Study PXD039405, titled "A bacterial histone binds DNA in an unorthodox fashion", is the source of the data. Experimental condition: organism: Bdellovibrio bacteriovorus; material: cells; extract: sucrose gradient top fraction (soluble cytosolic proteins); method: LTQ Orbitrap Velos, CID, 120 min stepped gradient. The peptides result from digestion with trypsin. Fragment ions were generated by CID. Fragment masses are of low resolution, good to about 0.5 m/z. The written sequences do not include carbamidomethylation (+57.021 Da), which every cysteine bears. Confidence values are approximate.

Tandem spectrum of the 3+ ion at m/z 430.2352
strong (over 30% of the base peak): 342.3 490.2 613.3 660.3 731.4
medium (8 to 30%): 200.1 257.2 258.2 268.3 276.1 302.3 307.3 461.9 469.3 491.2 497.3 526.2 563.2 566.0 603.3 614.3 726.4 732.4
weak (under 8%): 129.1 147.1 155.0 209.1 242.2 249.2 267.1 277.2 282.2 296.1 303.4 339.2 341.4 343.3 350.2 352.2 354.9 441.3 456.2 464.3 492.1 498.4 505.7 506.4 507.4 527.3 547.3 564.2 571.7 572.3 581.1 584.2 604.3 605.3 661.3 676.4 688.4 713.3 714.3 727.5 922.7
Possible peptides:
  ASHAPVLSIHEK [90%]
Modifications: none
Molecular formula: C57H93N17O17
Error: -7.6 ppm
Matched intensity: 34%
Cleavages seen: 9 of 11
Protein's organism: Bdellovibrio bacteriovorus
Neutral mass: 1287.684 Da
Order taken from the database: A1-S2, I9-H10
Fragment annotation: y1 (147.1), y2 (276.1), y4 (526.2), y5 (613.3), y5^2 (307.3), y6 (726.4), y8^2 (461.9), y9^2 (497.3), y10^2 (566.0), b3 (296.1), b5 (464.3), b6 (563.2), b6^2 (282.2), b7 (676.4), b10^2 (507.4), y1-18 (129.1), y2-18 (258.2), y4 13C (527.3), b6 13C (564.2), y5 13C (614.3), y6 13C (727.5)